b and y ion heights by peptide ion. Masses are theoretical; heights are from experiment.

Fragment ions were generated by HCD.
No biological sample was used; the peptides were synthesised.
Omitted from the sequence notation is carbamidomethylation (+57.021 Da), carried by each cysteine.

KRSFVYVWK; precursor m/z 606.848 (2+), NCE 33
147.113 Th, 58 [y1]
285.203 Th, 4 [b2]
333.192 Th, 65 [y2]
432.261 Th, 5 [y3]
440.756 Th, 5 [b7++]
595.324 Th, 8 [y4]
618.372 Th, 21 [b5]
781.436 Th, 56 [b6]
880.504 Th, 100 [b7]
1066.583 Th, 21 [b8]
1084.594 Th, 11 [y8]

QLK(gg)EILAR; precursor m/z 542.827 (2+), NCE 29
175.119 Th, 31 [y1]
242.150 Th, 12 [b2]
246.156 Th, 44 [y2]
359.240 Th, 60 [y3]
422.256 Th, 44 [y6++]
472.324 Th, 58 [y4]
478.798 Th, 12 [y7++]
484.288 Th, 11 [b3]
601.367 Th, 100 [y5]
726.414 Th, 3 [b5]
843.505 Th, 57 [y6]
956.589 Th, 7 [y7]

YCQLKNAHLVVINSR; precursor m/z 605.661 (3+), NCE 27
175.119 Th, 10 [y1]
324.101 Th, 27 [b2]
376.194 Th, 7 [y3]
452.160 Th, 8 [b3]
469.283 Th, 13 [y8++]
489.278 Th, 26 [y4]
504.801 Th, 3 [y9++]
508.243 Th, 64 [b8++]
561.823 Th, 12 [y10++]
564.785 Th, 57 [b9++]
565.244 Th, 5 [b4]
588.346 Th, 63 [y5]
614.319 Th, 29 [b10++]
625.870 Th, 24 [y11++]
663.853 Th, 15 [b11++]
682.412 Th, 29 [y12++]
687.415 Th, 100 [y6]
746.441 Th, 38 [y13++]
800.499 Th, 47 [y7]
826.457 Th, 15 [y14++]
878.419 Th, 11 [b7]
937.558 Th, 4 [y8]
1015.478 Th, 7 [b8]

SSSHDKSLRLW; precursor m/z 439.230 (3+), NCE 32
175.071 Th, 23 [b2]
205.097 Th, 35 [y1]
318.181 Th, 8 [y2]
399.162 Th, 4 [b4]
401.750 Th, 3 [y6++]
459.264 Th, 6 [y7++]
474.282 Th, 32 [y3]
499.754 Th, 13 [b9++]
514.189 Th, 8 [b5]
527.793 Th, 79 [y8++]
556.296 Th, 6 [b10++]
571.309 Th, 72 [y9++]
587.366 Th, 45 [y4]
614.825 Th, 77 [y10++]
642.284 Th, 4 [b6]
674.398 Th, 100 [y5]
802.493 Th, 67 [y6]
917.520 Th, 85 [y7]
1054.579 Th, 3 [y8]

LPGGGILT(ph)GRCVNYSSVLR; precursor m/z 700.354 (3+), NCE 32
175.119 Th, 12 [y1]
211.144 Th, 18 [b2]
268.166 Th, 6 [b3]
382.208 Th, 12 [b5]
495.293 Th, 7 [b6]
561.336 Th, 7 [y5]
655.835 Th, 44 [y11++]
802.884 Th, 7 [y13++]
887.937 Th, 8 [y15++]
916.448 Th, 16 [y16++]
944.959 Th, 100 [y17++]
993.485 Th, 12 [y18++]
1097.541 Th, 7 [y9]

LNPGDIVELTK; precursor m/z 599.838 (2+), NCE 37
147.113 Th, 35 [y1]
228.134 Th, 71 [b2]
248.160 Th, 54 [y2]
361.245 Th, 44 [y3]
486.274 Th, 100 [y9++]
490.287 Th, 60 [y4]
497.235 Th, 1 [b5]
589.356 Th, 65 [y5]
702.440 Th, 29 [y6]
817.467 Th, 32 [y7]
874.488 Th, 91 [y8]
971.541 Th, 73 [y9]
1085.584 Th, 1 [y10]

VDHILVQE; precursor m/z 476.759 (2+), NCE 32
148.060 Th, 46 [y1]
276.119 Th, 10 [y2]
289.668 Th, 3 [b5++]
352.162 Th, 64 [b3]
465.246 Th, 71 [b4]
578.330 Th, 100 [b5]
677.398 Th, 38 [b6]
805.457 Th, 4 [b7]

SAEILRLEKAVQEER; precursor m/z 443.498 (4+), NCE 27
159.076 Th, 17 [b2]
175.119 Th, 3 [y1]
288.119 Th, 3 [b3]
304.162 Th, 4 [y2]
330.669 Th, 1 [y5++]
419.902 Th, 2 [y10+++]
430.235 Th, 2 [y7++]
433.204 Th, 4 [y3]
457.597 Th, 8 [y11+++]
495.291 Th, 24 [y12+++]
538.305 Th, 100 [y13+++]
561.263 Th, 8 [y4]
561.984 Th, 33 [y14+++]
660.331 Th, 4 [y5]
685.891 Th, 3 [y11++]
731.368 Th, 3 [y6]
742.433 Th, 2 [y12++]

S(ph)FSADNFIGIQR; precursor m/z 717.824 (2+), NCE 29
175.119 Th, 13 [y1]
303.178 Th, 30 [y2]
315.074 Th, 17 [b2]
402.106 Th, 10 [b3]
416.262 Th, 7 [y3]
473.283 Th, 100 [y4]
586.367 Th, 51 [y5]
702.213 Th, 2 [b6]
733.436 Th, 28 [y6]
847.478 Th, 35 [y7]
849.281 Th, 3 [b7]
962.505 Th, 60 [y8]
1033.542 Th, 44 [y9]
1120.575 Th, 25 [y10]

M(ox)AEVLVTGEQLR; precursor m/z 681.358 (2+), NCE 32
175.119 Th, 36 [y1]
219.080 Th, 64 [b2]
288.203 Th, 3 [y2]
348.122 Th, 68 [b3]
416.262 Th, 7 [y3]
447.191 Th, 28 [b4]
545.304 Th, 4 [y4]
560.275 Th, 10 [b5]
602.326 Th, 34 [y5]
703.373 Th, 86 [y6]
802.442 Th, 83 [y7]
915.526 Th, 100 [y8]
1014.594 Th, 56 [y9]
1143.637 Th, 31 [y10]
1187.598 Th, 6 [b11]
1214.674 Th, 7 [y11]

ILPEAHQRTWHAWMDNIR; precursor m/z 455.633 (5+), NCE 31
175.119 Th, 44 [y1]
227.175 Th, 26 [b2]
288.203 Th, 18 [y2]
402.246 Th, 51 [y3]
517.273 Th, 72 [y4]
521.748 Th, 3 [y8++]
584.283 Th, 13 [y13+++]
607.962 Th, 19 [y14+++]
648.313 Th, 100 [y5]
650.976 Th, 22 [y15+++]
683.327 Th, 18 [y16+++]
743.362 Th, 3 [y11++]
807.391 Th, 10 [y12++]
834.393 Th, 50 [y6]
875.921 Th, 6 [y13++]
905.430 Th, 33 [y7]
911.439 Th, 7 [y14++]
1042.489 Th, 3 [y8]

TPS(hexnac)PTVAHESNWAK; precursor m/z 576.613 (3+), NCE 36
147.113 Th, 29 [y1]
199.108 Th, 67 [b2]
218.150 Th, 21 [y2]
404.229 Th, 8 [y3]
436.206 Th, 9 [y7++]
471.725 Th, 9 [y8++]
497.746 Th, 6 [b8++]
518.272 Th, 5 [y4]
521.259 Th, 8 [y9++]
571.783 Th, 14 [y10++]
605.304 Th, 21 [y5]
620.309 Th, 100 [y11++]
734.347 Th, 32 [y6]
765.365 Th, 2 [y12++]
871.406 Th, 43 [y7]
942.443 Th, 52 [y8]
994.484 Th, 2 [b8]
1041.511 Th, 17 [y9]
1142.559 Th, 18 [y10]
1239.612 Th, 38 [y11]

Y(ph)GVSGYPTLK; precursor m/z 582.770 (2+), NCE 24
147.113 Th, 5 [y1]
260.197 Th, 2 [y2]
301.058 Th, 15 [b2]
361.245 Th, 3 [y3]
400.127 Th, 21 [b3]
432.745 Th, 5 [y8++]
458.297 Th, 35 [y4]
487.159 Th, 13 [b4]
544.180 Th, 3 [b5]
621.361 Th, 8 [y5]
678.382 Th, 42 [y6]
707.244 Th, 10 [b6]
765.414 Th, 100 [y7]
864.483 Th, 7 [y8]
921.504 Th, 6 [y9]
1018.428 Th, 2 [b9]

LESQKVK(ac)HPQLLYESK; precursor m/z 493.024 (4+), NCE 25
147.113 Th, 2 [y1]
234.145 Th, 13 [y2]
243.134 Th, 14 [b2]
406.559 Th, 3 [b10+++]
444.254 Th, 2 [b11+++]
489.269 Th, 43 [y8++]
496.780 Th, 13 [b8++]
504.624 Th, 1 [y12+++]
526.251 Th, 5 [y4]
547.310 Th, 1 [y13+++]
576.321 Th, 100 [y14+++]
609.336 Th, 3 [b10++]
619.335 Th, 70 [y15+++]
639.335 Th, 4 [y5]
642.851 Th, 2 [y10++]
665.878 Th, 8 [b11++]
692.385 Th, 2 [y11++]
722.420 Th, 7 [b12++]
752.419 Th, 5 [y6]
756.433 Th, 4 [y12++]
803.951 Th, 3 [b13++]
855.493 Th, 2 [b7]
880.477 Th, 1 [y7]
977.530 Th, 1 [y8]